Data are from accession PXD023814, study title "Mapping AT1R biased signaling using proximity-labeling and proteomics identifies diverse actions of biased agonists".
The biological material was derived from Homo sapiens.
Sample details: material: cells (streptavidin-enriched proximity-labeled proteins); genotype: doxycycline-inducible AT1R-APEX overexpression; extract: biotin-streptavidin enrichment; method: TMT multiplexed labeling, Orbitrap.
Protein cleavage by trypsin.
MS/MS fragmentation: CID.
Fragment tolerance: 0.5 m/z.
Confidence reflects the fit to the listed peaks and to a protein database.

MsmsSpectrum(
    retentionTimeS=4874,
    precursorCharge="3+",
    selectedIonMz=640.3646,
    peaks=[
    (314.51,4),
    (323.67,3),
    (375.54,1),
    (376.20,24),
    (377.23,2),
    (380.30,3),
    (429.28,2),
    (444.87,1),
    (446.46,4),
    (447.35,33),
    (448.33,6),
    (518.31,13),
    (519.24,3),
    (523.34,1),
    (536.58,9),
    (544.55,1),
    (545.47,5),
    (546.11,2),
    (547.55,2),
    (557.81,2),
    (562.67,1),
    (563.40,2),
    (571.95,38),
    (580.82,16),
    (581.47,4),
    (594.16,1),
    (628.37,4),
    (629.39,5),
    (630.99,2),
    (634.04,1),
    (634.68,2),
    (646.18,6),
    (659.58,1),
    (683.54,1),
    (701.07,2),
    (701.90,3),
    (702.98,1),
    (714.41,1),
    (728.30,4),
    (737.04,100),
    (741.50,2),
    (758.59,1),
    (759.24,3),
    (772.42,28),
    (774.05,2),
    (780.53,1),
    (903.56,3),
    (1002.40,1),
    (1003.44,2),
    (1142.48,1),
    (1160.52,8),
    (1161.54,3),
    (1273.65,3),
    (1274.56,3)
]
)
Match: [TMT6plex]-WMLDLNSAIQAAK[TMT6plex] (confident, 99%)
Precursor mass error: -1.7 ppm
Bond coverage: 6 of 12
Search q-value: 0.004
Observed mass: 1918.072 Da
Stretches of unproven order: W1-S7
Fragment assignments: y1 (376.20), y2 (447.35), y3 (518.31), y4++ (323.67), y5++ (380.30), b7++ (545.47), b8 (1160.52), b8++ (580.82), b9 (1273.65), b11++ (737.04), b12++ (772.42), y4-NH3 (629.39), b8-H2O++ (571.95), b7-H2O++ or b7-NH3++ (536.58), y1 13C (377.23), y2 13C (448.33), b8 13C (1161.54), b9 13C (1274.56)